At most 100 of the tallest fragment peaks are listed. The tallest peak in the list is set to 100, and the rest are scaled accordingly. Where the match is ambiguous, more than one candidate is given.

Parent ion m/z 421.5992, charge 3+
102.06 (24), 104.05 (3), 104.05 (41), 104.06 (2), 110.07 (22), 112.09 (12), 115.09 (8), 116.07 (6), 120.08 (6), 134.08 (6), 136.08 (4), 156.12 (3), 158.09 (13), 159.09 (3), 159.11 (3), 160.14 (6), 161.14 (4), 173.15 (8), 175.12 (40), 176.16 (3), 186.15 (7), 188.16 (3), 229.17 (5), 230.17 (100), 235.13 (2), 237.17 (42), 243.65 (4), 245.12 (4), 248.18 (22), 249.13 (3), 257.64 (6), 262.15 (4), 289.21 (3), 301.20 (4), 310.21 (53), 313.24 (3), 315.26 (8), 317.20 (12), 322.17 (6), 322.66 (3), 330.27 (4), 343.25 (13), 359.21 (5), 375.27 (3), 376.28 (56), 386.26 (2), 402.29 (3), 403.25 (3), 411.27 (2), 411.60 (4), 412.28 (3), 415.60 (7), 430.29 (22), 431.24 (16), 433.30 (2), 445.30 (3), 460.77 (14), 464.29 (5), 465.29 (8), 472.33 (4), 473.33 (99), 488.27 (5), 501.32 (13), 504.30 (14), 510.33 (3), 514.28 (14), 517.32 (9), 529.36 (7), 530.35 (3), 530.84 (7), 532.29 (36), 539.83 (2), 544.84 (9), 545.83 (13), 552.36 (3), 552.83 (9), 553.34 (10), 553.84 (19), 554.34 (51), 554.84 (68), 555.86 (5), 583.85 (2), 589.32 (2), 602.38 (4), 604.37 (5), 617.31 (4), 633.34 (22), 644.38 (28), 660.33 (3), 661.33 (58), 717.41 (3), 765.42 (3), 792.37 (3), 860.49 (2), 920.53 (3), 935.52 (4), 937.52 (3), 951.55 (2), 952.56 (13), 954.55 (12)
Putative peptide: [+229.1629]-LSVDK[+229.1629]SR
How sure: 98%
Elemental formula: C49[13C]8H101N13[15N]2O16
Theoretical neutral mass: 1261.7760 Da
Mass error: -0.2 ppm
Share of listed intensity explained: 29%
Cleavages seen: 6 of 6
Precursor neutral mass: 1261.776 Da
Residues the ladder does not order: none
Fragment ions:
175.12: y1+
262.15: y2+
310.21: y3++
920.53: y6+
460.77: y6++
343.25: b1+
430.29: b2+
529.36: b3+
644.38: b4+
501.32: b5++
544.84: b6++
158.09: y1-NH3+
245.12: y2-NH3+
602.38: y3-NH3+
301.20: y3-H2O++
717.41: y4-NH3+
359.21: y4-NH3++
412.28: b2-H2O+
315.26: a1+
402.29: a2+
415.60: precursor-H2O+++
112.09: R-NH3 immonium
230.17: intact tag

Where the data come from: Sample: Canis lupus familiaris. The sample: material: cerebrospinal fluid; multiplexed groups: intervertebral disc herniation and healthy control, with pooled internal standard. Proteolysis: trypsin. The mass spectrometer used for acquisition was Q Exactive Plus.